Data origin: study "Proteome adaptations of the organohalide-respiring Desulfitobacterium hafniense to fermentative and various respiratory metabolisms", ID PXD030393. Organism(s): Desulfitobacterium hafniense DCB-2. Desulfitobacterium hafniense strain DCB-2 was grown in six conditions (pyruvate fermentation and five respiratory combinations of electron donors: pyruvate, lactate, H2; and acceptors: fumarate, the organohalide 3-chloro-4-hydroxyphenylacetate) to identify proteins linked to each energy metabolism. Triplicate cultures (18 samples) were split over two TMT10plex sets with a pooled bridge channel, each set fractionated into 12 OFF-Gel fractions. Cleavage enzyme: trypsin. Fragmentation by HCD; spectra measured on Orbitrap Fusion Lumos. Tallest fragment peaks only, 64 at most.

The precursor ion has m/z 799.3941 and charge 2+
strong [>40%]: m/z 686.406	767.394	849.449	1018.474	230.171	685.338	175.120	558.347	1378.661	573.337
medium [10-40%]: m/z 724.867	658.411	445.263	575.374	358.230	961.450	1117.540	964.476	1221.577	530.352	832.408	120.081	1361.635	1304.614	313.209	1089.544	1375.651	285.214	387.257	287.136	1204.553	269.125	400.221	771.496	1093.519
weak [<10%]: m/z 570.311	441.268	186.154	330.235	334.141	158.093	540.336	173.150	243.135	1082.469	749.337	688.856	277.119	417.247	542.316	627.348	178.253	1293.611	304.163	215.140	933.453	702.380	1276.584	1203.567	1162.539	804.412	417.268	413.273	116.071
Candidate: [TMT6plex]-M[Oxidation]QEDFEGVLER (confidence 99%)
Formula: C65[13C]4H109N16[15N]O24S | Monoisotopic mass: 1596.7657 Da | Precursor mass error: +5.0 ppm | Intensity explained: 51% | Bond coverage: 10 of 10 | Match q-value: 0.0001 | Protein's organism: Desulfitobacterium hafniense
Peaks accounted for: 120.081 -> Imm-F, 158.093 -> y1-NH3, 175.120 -> y1, 230.171 -> whole tag, 287.136 -> y2-NH3, 304.163 -> y2, 334.141 -> int. FEG, 400.221 -> y3-NH3, 417.247 -> y3, 441.268 -> b2-CH4SO, 570.311 -> b3-CH4SO, 573.337 -> y5, 685.338 -> b4-CH4SO, 702.380 -> y6, 749.337 -> b4, 767.394 -> prec-CH4SO++, 832.408 -> b5-CH4SO, 849.449 -> y7, 961.450 -> b6-CH4SO, 964.476 -> y8, 1018.474 -> b7-CH4SO, 1082.469 -> b7, 1093.519 -> y9, 1117.540 -> b8-CH4SO, 1203.567 -> y10-H2O, 1204.553 -> y10-NH3, 1221.577 -> y10